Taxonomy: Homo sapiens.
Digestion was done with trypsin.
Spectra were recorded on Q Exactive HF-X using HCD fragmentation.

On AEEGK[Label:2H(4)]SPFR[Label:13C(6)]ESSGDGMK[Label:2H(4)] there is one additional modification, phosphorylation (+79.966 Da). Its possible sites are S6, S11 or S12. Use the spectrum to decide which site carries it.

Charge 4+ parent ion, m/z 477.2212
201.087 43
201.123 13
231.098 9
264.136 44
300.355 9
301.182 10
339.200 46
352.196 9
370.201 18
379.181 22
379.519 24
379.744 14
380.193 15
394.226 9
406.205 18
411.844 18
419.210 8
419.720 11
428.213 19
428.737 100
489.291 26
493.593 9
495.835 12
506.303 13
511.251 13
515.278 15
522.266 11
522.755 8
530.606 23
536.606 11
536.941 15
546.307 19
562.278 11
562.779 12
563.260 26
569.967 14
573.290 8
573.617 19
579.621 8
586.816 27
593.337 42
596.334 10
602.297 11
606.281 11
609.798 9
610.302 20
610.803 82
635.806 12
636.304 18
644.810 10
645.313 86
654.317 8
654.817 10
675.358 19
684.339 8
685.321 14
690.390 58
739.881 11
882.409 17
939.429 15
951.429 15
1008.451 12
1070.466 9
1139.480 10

What is seen for y10++ at 562.278 and y11++ at 610.803 fits S6 and does not fit S11. Modification at S6 explains y10++ at 562.278 and y11++ at 610.803; modification at S12 does not. Modification site S6, peptide AEEGK[Label:2H(4)]S[Phospho]PFR[Label:13C(6)]ESSGDGMK[Label:2H(4)].

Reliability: 0.99
Fragment matches: 201.087 b2, 339.200 y3, 511.251 y5, 562.278 y10++, 562.779 y10++ isotope, 610.803 y11++, 645.313 y12-H3PO4++, 739.881 y14-H3PO4++